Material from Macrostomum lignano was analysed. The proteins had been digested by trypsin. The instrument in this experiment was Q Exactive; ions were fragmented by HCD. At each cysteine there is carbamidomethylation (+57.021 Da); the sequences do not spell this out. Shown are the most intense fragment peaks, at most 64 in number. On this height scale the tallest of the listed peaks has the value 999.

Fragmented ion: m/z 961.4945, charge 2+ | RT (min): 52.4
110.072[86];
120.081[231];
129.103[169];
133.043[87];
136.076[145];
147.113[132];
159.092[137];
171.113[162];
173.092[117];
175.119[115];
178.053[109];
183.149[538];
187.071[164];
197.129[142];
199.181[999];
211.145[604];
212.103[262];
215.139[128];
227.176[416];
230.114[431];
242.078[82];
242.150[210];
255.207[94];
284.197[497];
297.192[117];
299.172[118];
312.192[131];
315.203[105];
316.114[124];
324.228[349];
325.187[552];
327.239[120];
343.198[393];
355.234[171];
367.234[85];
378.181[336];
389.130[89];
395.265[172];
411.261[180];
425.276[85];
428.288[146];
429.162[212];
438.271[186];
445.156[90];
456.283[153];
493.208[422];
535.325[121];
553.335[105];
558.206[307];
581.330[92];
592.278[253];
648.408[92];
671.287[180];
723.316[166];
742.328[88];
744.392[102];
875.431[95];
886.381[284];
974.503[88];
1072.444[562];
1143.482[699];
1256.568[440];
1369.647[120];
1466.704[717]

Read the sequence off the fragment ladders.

The precursor ion (m/z 961.4945, charge 2+) has a neutral mass of 1920.974 Da.

Here is the y series, read from the C-terminus and starting from water plus a proton (19.018):
y1 147.113: +128.095 = K
y3 378.181: +231.068 = a gap that could be A + C(+57.02)
y4 493.208: +115.027 = D
y5 592.278: +99.070 = V
y6 723.316: +131.038 = M
y7 886.381: +163.065 = Y
y 1072.444: +186.063 = a gap that could be W, or A + D, or E + G
y 1143.482: +71.038 = A
y 1256.568: +113.086 = L/I
y 1369.647: +113.079 = L/I
y 1466.704: +97.057 = P
From the last y ion to the intact peptide (MH+): 455.28 = a stretch that the mass alone does not identify

We read the b series from the N-terminus, starting from a proton (1.007):
b2 227.176: +226.169 = maybe L/I + L/I
b3 284.197: +57.021 = G
b4 355.234: +71.037 = A
b5 456.283: +101.049 = T
b6 553.335: +97.052 = P

That gives <226.169>GATPLLA<186.063>YMVD<231.068>K; these steps do not settle the rest. L stands for leucine or isoleucine, which have the same mass.

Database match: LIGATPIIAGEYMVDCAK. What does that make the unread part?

226.169 Da is LI, whose residues add up to 226.168.
186.063 Da is GE, whose residues add up to 186.064.
231.068 Da is C(+57.02)A, whose residues add up to 231.068.
The peptide's calculated mass is 1920.969 Da.

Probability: 0.99
Assigned peaks:
- y(1)-H2O, 129.103
- immonium C(cam), 133.043
- immonium Y, 136.076
- y(1), 147.113
- internal IG, 171.113
- internal AT, 173.092
- internal PI-CO, 183.149
- internal GE, 187.071
- a(2), 199.181
- internal PI, 211.145
- internal GAT-H2O, 212.103
- b(2), 227.176
- internal GAT, 230.114
- internal IGA, 242.150
- b(3), 284.197
- internal TPI, 312.192
- internal PII, 324.228
- a(4), 327.239
- internal IGAT, 343.198
- b(4), 355.234
- y(3), 378.181
- internal PIIA, 395.265
- internal TPII, 425.276
- a(5), 428.288
- b(5)-H2O, 438.271
- b(5), 456.283
- y(4), 493.208
- b(6)-H2O, 535.325
- b(6), 553.335
- internal PIIAGE, 581.330
- y(5), 592.278
- b(7)-H2O, 648.408
- y(6), 723.316
- y(7), 886.381
- y(9), 1072.444
- y(10), 1143.482
- y(11), 1256.568
- y(12), 1369.647
- y(13), 1466.704